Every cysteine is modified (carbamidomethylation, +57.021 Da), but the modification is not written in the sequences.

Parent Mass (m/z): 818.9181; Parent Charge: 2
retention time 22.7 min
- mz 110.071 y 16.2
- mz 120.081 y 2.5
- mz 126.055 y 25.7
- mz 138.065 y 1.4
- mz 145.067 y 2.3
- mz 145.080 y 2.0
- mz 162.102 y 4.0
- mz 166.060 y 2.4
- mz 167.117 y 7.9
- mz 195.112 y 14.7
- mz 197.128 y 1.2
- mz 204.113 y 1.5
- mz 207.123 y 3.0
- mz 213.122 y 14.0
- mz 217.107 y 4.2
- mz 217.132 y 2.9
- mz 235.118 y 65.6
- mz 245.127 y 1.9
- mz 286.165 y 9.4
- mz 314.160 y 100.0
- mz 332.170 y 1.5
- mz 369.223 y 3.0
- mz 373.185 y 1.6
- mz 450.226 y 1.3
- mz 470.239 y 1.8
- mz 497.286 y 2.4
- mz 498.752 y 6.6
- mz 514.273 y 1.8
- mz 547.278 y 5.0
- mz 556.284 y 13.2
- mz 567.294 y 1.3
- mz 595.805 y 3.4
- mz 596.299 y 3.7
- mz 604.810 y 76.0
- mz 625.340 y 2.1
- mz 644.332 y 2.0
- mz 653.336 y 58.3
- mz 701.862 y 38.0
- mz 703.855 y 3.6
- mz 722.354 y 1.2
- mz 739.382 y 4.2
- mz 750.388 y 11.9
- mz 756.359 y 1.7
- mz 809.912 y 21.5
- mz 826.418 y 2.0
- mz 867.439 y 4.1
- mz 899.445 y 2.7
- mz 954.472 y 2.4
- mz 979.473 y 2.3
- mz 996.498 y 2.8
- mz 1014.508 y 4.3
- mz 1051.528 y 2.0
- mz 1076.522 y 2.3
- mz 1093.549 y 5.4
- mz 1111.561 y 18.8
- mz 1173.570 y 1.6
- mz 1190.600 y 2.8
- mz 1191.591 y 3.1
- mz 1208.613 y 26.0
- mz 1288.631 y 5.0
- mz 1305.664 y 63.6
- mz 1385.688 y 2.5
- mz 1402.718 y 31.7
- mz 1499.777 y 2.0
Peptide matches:
* HPPPPPFQNQQRPP: 0.99
PTMs: none
Chemical formula: C75H109N23O19
Theoretical neutral mass: 1635.8270 Da
Mass error: -3.3 ppm
Share of listed intensity explained: 86%
Protein: Proline-rich protein 4 (PRR4, Q16378)
Organism: Homo sapiens
Observed mass: 1635.822 Da
Stretches of unproven order: none
Annotation:
- mz 110.071 y 16.2 label imm H
- mz 120.081 y 2.5 label imm F
- mz 126.055 y 25.7 label unknown
- mz 138.065 y 1.4 label unknown
- mz 145.067 y 2.3 label unknown
- mz 145.080 y 2.0 label unknown
- mz 162.102 y 4.0 label unknown
- mz 166.060 y 2.4 label unknown
- mz 167.117 y 7.9 label unknown
- mz 195.112 y 14.7 label y2-H2O+
- mz 197.128 y 1.2 label unknown
- mz 204.113 y 1.5 label unknown
- mz 207.123 y 3.0 label a2+
- mz 213.122 y 14.0 label y2+
- mz 217.107 y 4.2 label b2-H2O+
- mz 217.132 y 2.9 label int(PF-CO)
- mz 235.118 y 65.6 label b2+
- mz 245.127 y 1.9 label int(PF)
- mz 286.165 y 9.4 label unknown
- mz 314.160 y 100.0 label b3-H2O+
- mz 332.170 y 1.5 label b3+
- mz 369.223 y 3.0 label y3+
- mz 373.185 y 1.6 label int(PFQ)
- mz 450.226 y 1.3 label unknown
- mz 470.239 y 1.8 label int(PPFQ)
- mz 497.286 y 2.4 label y4+
- mz 498.752 y 6.6 label unknown
- mz 514.273 y 1.8 label unknown
- mz 547.278 y 5.0 label unknown
- mz 556.284 y 13.2 label y9++
- mz 567.294 y 1.3 label int(PPPFQ)
- mz 595.805 y 3.4 label unknown
- mz 596.299 y 3.7 label y10-NH3++
- mz 604.810 y 76.0 label y10++
- mz 625.340 y 2.1 label y5+
- mz 644.332 y 2.0 label unknown
- mz 653.336 y 58.3 label y11++
- mz 701.862 y 38.0 label y12++
- mz 703.855 y 3.6 label b12-H2O++
- mz 722.354 y 1.2 label y6-NH3+
- mz 739.382 y 4.2 label y6+
- mz 750.388 y 11.9 label y13++
- mz 756.359 y 1.7 label unknown
- mz 809.912 y 21.5 label prec-H2O++
- mz 826.418 y 2.0 label unknown
- mz 867.439 y 4.1 label y7+
- mz 899.445 y 2.7 label unknown
- mz 954.472 y 2.4 label unknown
- mz 979.473 y 2.3 label unknown
- mz 996.498 y 2.8 label unknown
- mz 1014.508 y 4.3 label y8+
- mz 1051.528 y 2.0 label unknown
- mz 1076.522 y 2.3 label unknown
- mz 1093.549 y 5.4 label unknown
- mz 1111.561 y 18.8 label y9+
- mz 1173.570 y 1.6 label unknown
- mz 1190.600 y 2.8 label unknown
- mz 1191.591 y 3.1 label y10-NH3+
- mz 1208.613 y 26.0 label y10+
- mz 1288.631 y 5.0 label y11-NH3+
- mz 1305.664 y 63.6 label y11+
- mz 1385.688 y 2.5 label y12-NH3+
- mz 1402.718 y 31.7 label y12+
- mz 1499.777 y 2.0 label y13+

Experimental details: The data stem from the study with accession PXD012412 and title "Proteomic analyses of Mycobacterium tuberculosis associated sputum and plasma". The study covers Mycobacterium tuberculosis and Homo sapiens. Conditions of this sample: extract: FASP tryptic digest. Protease for the digest: trypsin. Setup: Q Exactive, HCD.